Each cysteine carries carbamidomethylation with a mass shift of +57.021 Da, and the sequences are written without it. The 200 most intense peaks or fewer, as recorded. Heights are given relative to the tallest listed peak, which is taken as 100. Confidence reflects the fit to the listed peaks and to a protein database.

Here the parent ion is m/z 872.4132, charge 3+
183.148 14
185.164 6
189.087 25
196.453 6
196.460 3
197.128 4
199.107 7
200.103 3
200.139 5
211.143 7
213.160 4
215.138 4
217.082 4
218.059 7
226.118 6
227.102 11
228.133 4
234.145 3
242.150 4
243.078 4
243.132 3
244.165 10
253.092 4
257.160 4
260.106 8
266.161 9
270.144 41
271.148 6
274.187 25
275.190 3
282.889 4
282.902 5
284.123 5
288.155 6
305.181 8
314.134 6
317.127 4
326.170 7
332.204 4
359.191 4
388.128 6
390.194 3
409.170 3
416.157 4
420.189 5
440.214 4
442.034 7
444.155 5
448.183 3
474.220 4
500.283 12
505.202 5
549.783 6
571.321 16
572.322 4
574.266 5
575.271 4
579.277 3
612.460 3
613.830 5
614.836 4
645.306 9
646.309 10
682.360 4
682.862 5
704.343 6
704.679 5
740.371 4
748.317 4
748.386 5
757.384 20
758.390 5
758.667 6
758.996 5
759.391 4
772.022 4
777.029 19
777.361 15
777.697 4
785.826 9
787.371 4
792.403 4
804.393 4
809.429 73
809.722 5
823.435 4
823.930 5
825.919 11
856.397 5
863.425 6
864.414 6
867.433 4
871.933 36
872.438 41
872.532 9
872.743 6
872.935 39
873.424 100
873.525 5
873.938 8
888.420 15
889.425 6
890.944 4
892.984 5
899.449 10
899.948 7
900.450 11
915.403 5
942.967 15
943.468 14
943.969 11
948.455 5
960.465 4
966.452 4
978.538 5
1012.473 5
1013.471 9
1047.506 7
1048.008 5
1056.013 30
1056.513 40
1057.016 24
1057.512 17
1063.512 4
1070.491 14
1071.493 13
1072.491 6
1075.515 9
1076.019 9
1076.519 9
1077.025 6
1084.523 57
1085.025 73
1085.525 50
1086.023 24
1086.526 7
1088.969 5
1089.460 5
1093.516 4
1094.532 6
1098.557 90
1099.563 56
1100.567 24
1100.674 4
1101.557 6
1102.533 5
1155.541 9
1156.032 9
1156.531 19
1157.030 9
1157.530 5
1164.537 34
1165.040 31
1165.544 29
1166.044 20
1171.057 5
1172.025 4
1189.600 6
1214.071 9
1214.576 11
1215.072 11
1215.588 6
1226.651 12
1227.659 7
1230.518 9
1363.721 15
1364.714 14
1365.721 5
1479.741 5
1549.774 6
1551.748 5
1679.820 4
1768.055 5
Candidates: {"STVCGPESFTADHKPLMGEAPEVR": "99%"}
Calculated monoisotopic mass: 2614.2156 Da | Mass error: +0.8 ppm | Matched intensity: 58% | Protein match: Sarcosine dehydrogenase, mitochondrial (SARDH, A0A671WXX2) | Order not fixed by the main ion series: S1-T2, P6-E7, A11-D12, P15-L16, G18-E19, P21-E22, V23-R24
Ions assigned:
internal-PL-CO	183.148
b2	189.087
internal-PE-CO	199.107
internal-PL	211.143
internal-ES	217.082
internal-CG	218.059
internal-PE	227.102
internal-DH	253.092
y2-NH3	257.160
internal-VC	260.106
internal-HK	266.161
b3-H2O	270.144
b3-H2O M+1	271.148
y2	274.187
y2 M+1	275.190
internal-GPE	284.123
b3	288.155
internal-PES	314.134
internal-VCG	317.127
internal-PEV	326.170
a4	420.189
internal-CGPE	444.155
b4	448.183
y4	500.283
b5	505.202
y10^2	549.783
y5	571.321
y5 M+1	572.322
y11^2	613.830
y12^2	682.360
y12^2 M+1	682.862
y7	757.384
y7 M+1	758.390
y7 M+2	759.391
y22^3	809.722
y15^2	825.919
y8	888.420
y8 M+1	889.425
y16-NH3^2	890.944
y16^2	899.449
y16^2 M+1	899.948
y16^2 M+2	900.450
y17^2	942.967
y17^2 M+1	943.468
y17^2 M+2	943.969
y19-NH3^2	1047.506
y19-NH3^2 M+1	1048.008
y19^2	1056.013
y19^2 M+1	1056.513
y19^2 M+2	1057.016
y19^2 M+3	1057.512
y20-H2O^2	1075.515
y20-H2O^2 M+1	1076.019
y20-H2O^2 M+2	1076.519
y20-H2O^2 M+3	1077.025
y20^2	1084.523
y20^2 M+1	1085.025
y20^2 M+2	1085.525
y20^2 M+3	1086.023
y10	1098.557
y10 M+1	1099.563
y10 M+2	1100.567
y21-H2O^2	1155.541
y21^2	1164.537
y21^2 M+1	1165.040
y21^2 M+2	1165.544
y21^2 M+3	1166.044
y22^2	1214.071
y22^2 M+1	1214.576
y22^2 M+2	1215.072
y11	1226.651
y11 M+1	1227.659
y12	1363.721
y12 M+1	1364.714
y12 M+2	1365.721
y14	1549.774

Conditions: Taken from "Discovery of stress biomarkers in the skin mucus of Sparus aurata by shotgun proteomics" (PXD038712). Sample organism: Sparus aurata. Sample conditions: material: skin mucus; treatment: hypoxia. Digestion: trypsin. Which instrument? Q Exactive.